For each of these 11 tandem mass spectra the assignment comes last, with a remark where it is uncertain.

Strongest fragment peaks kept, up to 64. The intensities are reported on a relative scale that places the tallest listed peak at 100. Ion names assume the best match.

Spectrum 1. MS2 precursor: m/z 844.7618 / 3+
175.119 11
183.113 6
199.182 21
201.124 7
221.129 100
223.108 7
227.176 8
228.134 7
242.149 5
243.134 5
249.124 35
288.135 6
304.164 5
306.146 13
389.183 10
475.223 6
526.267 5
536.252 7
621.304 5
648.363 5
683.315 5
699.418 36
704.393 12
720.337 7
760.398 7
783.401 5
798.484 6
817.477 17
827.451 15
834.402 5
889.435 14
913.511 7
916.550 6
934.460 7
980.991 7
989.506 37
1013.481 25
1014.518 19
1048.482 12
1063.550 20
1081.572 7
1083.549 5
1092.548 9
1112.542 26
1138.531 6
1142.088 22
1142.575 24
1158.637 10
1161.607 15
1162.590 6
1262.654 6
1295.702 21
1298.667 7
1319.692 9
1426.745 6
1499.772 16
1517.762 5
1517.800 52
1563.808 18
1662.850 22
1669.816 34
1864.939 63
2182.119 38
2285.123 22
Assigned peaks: y6 at 704.393, y7 at 817.477, y8 at 916.550, y10 at 1158.637, y11 at 1295.702, y11++ at 648.363, y12 at 1426.745, y13 at 1563.808, y14 at 1662.850, y16 at 1864.939, y17++ at 989.506, y19 at 2182.119, y20++ at 1142.088, b2 at 249.124, y17-NH3++ at 980.991, b4-H2O at 389.183, b5-H2O at 536.252, a2 at 221.129, internal IS-H2O at 183.113, internal IS at 201.124, internal QV at 228.134, internal QI at 242.149, internal FTG-H2O at 288.135, internal FTG at 306.146
Possible peptides:
1) TFTGFISDVHMHNQVLTTNQIK at M+1 (confidence 0.99)

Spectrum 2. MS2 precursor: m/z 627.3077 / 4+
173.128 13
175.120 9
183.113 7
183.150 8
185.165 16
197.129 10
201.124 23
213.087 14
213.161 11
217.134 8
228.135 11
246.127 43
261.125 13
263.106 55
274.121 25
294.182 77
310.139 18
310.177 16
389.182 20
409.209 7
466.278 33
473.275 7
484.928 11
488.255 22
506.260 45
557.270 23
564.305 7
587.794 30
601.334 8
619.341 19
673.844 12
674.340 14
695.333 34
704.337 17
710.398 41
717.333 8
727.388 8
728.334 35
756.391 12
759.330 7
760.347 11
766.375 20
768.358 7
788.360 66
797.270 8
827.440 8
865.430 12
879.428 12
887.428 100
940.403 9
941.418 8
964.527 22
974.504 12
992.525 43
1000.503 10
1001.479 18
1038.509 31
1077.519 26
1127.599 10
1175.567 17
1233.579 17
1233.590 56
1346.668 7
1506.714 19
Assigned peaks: y2 at 294.182, y3 at 409.209, y4 at 506.260, y5 at 619.341, y5++ at 310.177, y6 at 756.391, y7 at 827.440, y8 at 974.504, y11 at 1233.590, y12 at 1346.668, y12++ at 673.844, y13 at 1506.714, b7 at 717.333, b8 at 788.360, b9 at 887.428, b10 at 1000.503, y4-H2O at 488.255, y5-H2O at 601.334, y12++ isotope at 674.340
Possible peptides:
1) KPGDGFDAVIC(+57.02)LGN(+0.98)SFAHLPDFK (confidence 0.90)

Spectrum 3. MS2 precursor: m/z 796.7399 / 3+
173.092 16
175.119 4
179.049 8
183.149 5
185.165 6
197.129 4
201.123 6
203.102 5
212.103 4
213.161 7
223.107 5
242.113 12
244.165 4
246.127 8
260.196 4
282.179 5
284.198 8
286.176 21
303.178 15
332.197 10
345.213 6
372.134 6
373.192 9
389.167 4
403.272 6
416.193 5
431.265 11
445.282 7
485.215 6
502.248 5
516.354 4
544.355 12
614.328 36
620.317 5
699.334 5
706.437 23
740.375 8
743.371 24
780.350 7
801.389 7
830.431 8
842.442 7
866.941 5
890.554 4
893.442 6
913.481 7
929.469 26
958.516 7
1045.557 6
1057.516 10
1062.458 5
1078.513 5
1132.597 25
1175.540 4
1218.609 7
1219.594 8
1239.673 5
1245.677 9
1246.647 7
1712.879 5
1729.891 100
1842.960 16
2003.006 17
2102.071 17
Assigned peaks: y1 at 175.119, y2 at 303.178, y5 at 614.328, y6 at 743.371, y7 at 842.442, y8 at 929.469, y9 at 1057.516, b8 at 830.431, b12 at 1218.609, internal SSVD at 389.167
Possible peptides:
1) FGQN(+0.98)GLVISSVDIQSVEPVDQR (confidence 0.85)

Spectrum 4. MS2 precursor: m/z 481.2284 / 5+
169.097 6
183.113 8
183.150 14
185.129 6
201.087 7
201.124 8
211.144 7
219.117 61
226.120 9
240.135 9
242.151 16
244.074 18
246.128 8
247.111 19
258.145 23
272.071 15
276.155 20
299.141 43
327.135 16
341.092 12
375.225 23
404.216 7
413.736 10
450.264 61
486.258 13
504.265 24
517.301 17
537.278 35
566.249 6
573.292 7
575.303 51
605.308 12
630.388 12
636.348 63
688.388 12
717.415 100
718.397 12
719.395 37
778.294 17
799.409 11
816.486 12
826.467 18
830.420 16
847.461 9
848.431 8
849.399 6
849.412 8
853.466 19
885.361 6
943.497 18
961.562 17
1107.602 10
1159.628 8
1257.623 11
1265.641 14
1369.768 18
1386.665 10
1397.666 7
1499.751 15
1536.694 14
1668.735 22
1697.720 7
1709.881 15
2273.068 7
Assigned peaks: y2 at 276.155, y3 at 375.225, y4 at 504.265, y5 at 575.303, y6 at 688.388, y10 at 1257.623, y11 at 1386.665, y12 at 1499.751, y14 at 1709.881, y18 at 2273.068, y2-H2O at 258.145, y4-H2O at 486.258, b2-H2O at 272.071, b7-H2O at 885.361, b12-H2O at 1536.694, b13-NH3 at 1697.720
Possible peptides:
1) EC(+57.02)C(+57.02)DKPLLEK(+57.02)SHC(+57.02)IAEVEK (confidence 0.40)
2) EC(+57.02)C(+57.02)DKPLLEKSH(+57.02)C(+57.02)IAEVEK (confidence 0.30)
Positional isomers that this scan does not fully resolve.

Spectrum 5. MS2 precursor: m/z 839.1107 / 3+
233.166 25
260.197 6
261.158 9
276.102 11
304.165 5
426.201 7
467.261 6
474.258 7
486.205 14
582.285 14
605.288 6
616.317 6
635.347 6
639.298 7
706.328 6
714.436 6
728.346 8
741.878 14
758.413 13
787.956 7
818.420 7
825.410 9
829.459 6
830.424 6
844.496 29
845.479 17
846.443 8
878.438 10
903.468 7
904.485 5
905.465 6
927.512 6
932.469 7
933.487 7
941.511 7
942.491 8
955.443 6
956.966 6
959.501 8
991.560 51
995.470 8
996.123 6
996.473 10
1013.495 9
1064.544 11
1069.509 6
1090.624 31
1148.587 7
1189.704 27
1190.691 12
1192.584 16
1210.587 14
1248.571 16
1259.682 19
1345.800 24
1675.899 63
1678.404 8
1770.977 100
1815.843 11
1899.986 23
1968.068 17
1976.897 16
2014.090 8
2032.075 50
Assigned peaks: y2 at 260.197, y7 at 844.496, y8 at 991.560, y9 at 1090.624, y10 at 1189.704, y12 at 1345.800, y16 at 1770.977, y17 at 1899.986, b3 at 276.102, b6 at 616.317, y17-H2O++ at 941.511, b5-NH3 at 486.205, internal VFG at 304.165, internal PDNV at 426.201
Possible peptides:
1) GMSLNLEPDNVGVVVFGNDK(+57.02)LIK (confidence 0.30)
2) GMSLNLEPDNVGVVVFGND(+57.02)KLIK (confidence 0.05)
Positional isomers that this scan does not fully resolve.

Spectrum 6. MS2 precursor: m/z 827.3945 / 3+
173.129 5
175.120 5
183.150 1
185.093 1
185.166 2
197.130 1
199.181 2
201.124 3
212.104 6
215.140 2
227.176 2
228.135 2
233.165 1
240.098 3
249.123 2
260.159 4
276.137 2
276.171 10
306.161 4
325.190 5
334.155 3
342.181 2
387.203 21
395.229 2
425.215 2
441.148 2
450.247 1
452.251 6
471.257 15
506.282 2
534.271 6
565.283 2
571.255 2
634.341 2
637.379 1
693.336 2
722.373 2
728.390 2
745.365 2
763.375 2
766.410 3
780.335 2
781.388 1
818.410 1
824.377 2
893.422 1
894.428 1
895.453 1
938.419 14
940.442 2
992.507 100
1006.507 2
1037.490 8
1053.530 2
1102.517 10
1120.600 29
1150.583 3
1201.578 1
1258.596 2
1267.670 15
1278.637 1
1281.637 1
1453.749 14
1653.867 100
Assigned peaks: y1 at 175.120, y3 at 450.247, y4 at 565.283, y5 at 693.336, y6 at 824.377, y7 at 938.419, y8 at 1037.490, y9 at 1150.583, y10 at 1278.637, b10 at 1201.578, b2-H2O at 212.104
Possible peptides:
1) QTQVQMNLEEQLVNMQDQFR at M+1 (confidence 0.85)

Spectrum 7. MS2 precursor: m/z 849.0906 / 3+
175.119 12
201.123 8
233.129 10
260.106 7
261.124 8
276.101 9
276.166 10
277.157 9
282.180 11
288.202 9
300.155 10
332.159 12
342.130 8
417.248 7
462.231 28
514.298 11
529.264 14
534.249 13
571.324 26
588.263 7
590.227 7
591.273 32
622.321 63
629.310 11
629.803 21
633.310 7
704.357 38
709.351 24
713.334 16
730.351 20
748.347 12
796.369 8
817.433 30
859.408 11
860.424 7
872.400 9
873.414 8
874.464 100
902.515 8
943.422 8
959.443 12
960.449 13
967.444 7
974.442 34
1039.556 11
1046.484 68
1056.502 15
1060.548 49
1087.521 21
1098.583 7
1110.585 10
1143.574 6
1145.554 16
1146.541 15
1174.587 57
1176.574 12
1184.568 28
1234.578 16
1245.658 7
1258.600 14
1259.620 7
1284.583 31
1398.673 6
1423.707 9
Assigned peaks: y1 at 175.119, y2 at 276.166, y4 at 462.231, y5 at 591.273, y6 at 704.357, y7 at 817.433, y8 at 874.464, y9 at 1060.548, y10 at 1174.587, b2 at 261.124, b3 at 332.159, b10 at 1143.574, b11 at 1258.600, b11++ at 629.803, a2 at 233.129, internal PAL at 282.180, internal LEG at 300.155, internal PEN(+0.98) at 342.130
Possible peptides:
1) YPALTKPEN(+0.98)QDINWGLLEGETR (confidence 0.70)
2) YPALTKPENQ(+0.98)DINWGLLEGETR (confidence 0.15)
Positional isomers that this scan does not fully resolve.

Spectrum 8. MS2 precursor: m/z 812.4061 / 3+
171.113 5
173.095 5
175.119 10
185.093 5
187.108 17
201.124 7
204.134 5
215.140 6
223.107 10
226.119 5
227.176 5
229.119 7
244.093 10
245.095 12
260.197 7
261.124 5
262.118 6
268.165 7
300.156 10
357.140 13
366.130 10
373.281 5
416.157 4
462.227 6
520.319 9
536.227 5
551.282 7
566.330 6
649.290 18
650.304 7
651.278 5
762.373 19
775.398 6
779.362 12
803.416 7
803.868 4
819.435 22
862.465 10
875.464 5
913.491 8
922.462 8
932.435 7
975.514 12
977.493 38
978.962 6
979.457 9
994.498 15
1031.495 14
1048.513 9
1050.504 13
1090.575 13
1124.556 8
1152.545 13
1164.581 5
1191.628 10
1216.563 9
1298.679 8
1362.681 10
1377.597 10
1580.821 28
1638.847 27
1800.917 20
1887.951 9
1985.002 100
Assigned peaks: y1 at 175.119, y14 at 1580.821, y15++ at 819.435, y16 at 1800.917, y17 at 1887.951, y18 at 1985.002, b2 at 187.108, y21-H2O++ at 1164.581
Possible peptides:
1) SVFDPSYGPGPSLRPQNVSSWR at M+2 (confidence 0.90)

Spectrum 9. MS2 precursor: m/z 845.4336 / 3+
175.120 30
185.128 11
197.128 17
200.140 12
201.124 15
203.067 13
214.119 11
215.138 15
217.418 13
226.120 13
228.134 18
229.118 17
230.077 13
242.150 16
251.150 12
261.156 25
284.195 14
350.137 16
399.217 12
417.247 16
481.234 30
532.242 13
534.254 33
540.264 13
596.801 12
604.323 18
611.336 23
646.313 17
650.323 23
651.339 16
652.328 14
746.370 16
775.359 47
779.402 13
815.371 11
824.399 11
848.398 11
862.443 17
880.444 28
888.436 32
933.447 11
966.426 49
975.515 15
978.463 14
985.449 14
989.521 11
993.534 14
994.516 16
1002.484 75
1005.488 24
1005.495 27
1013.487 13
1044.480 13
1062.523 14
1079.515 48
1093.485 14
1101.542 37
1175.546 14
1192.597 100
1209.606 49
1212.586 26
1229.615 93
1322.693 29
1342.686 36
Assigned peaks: y2 at 261.156, y4 at 417.247, y6 at 646.313, y7 at 775.359, y8 at 888.436, y9 at 1002.484, y10 at 1101.542, y12 at 1229.615, y13 at 1342.686, b6 at 650.323, b9 at 966.426, b10 at 1079.515, b10++ at 540.264, b11 at 1192.597, b11++ at 596.801, y9-NH3 at 985.449, y12-NH3 at 1212.586, b11-NH3 at 1175.546, internal NI-CO at 200.140, internal IS at 201.124, internal VN at 214.119, internal NI at 228.134, internal LD at 229.118, internal DN at 230.077, internal IGA at 242.150, internal HL at 251.150, internal LIG at 284.195
Possible peptides:
1) GHLDNISNN(+0.98)LLIGAVNIENDGVNK (confidence 0.55)
2) GHLDNISN(+0.98)NLLIGAVNIENDGVNK (confidence 0.40)
Positional isomers that this scan does not fully resolve.

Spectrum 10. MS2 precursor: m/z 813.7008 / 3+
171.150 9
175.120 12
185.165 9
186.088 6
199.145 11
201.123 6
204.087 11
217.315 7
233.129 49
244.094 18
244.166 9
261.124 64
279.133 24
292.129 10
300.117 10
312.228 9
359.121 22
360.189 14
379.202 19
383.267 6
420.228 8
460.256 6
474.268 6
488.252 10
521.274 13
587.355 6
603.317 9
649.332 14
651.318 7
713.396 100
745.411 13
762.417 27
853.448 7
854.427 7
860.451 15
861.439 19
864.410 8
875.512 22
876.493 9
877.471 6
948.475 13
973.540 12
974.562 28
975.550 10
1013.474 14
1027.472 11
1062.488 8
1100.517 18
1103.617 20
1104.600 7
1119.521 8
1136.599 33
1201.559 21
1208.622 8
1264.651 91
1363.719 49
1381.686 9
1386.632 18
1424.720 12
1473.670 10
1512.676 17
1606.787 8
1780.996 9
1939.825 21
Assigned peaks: y3 at 379.202, y7 at 853.448, y8 at 1013.474, y9 at 1100.517, y10 at 1201.559, y12 at 1386.632, b2 at 292.129, y2-NH3 at 261.124, y4-H2O at 460.256
Possible peptides:
1) YQC(+57.02)TVGNEVGQTSC(+57.02)DFLVTMK at M+2 (confidence 0.85)

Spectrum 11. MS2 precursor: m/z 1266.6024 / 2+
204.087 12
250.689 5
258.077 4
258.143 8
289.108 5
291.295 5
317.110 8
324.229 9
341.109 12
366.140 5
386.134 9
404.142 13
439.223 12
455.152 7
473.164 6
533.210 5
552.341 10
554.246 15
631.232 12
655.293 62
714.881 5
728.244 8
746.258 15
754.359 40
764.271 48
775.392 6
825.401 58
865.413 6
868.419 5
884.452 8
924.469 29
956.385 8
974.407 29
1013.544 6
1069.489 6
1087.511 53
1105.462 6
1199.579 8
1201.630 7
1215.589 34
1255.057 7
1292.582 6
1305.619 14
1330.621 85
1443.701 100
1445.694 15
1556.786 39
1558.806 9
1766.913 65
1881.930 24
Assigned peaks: y3 at 439.223, y4 at 554.246, y5 at 655.293, y6 at 754.359, y7 at 825.401, y8 at 924.469, y10 at 1215.589, y11 at 1330.621, y12 at 1443.701, y13 at 1556.786, y15 at 1766.913, b4 at 317.110, b5 at 404.142, b9 at 764.271, b11 at 974.407, y2-H2O at 258.143, b5-H2O at 386.134, b6-H2O at 473.164, b8-H2O at 631.232, b9-H2O at 746.258, b12-H2O at 1069.489, internal PLL at 324.229, internal PLLLD at 552.341
Possible peptides:
1) SGGDSSSADPLLLDQYVAVTDYEK at M+2 (confidence 0.99)

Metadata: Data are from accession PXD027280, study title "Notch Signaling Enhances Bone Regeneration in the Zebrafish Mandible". The sample was prepared from Danio rerio. Enzyme: trypsin. What were the spectra measured on? Q Exactive HF. Fragment m/z values are singly charged equivalents where a charge could be assigned, and as recorded otherwise.